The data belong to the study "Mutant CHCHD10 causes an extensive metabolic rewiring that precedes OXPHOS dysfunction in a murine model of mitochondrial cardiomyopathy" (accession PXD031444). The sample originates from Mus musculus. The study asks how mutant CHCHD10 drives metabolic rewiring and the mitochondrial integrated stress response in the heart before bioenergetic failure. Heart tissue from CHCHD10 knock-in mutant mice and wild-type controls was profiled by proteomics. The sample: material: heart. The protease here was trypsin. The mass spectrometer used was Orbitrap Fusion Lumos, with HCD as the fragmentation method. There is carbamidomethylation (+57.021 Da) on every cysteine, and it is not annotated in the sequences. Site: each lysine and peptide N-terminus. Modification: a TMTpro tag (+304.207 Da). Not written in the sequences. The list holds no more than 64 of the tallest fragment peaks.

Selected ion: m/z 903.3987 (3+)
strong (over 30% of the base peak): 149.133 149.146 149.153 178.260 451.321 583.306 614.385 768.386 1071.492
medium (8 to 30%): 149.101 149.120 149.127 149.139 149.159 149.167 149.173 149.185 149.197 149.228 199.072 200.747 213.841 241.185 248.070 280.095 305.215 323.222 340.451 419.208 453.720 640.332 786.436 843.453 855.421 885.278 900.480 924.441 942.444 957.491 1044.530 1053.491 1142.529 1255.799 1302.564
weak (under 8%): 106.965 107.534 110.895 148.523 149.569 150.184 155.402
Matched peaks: 305.22 intact tag; 451.32 y1; 583.31 b2; 614.39 y2; 640.33 b3; 768.39 b4; 786.44 y4; 843.45 y5; 855.42 b5; 900.48 y6; 924.44 b6-H2O; 942.44 b6; 957.49 y7; 1044.53 y8; 1053.49 b7-H2O; 1071.49 b7; 1142.53 b8; 1302.56 b9
Leading candidate: YDGQSSEACSCDSGGGGDYK (0.99)
PTMs: only the fixed ones
Chemical formula: C97[13C]14H168N26[15N]4O44S2
Bonds covered: 15 of 19
Taxon: Mus musculus
Measured neutral mass: 2707.174 Da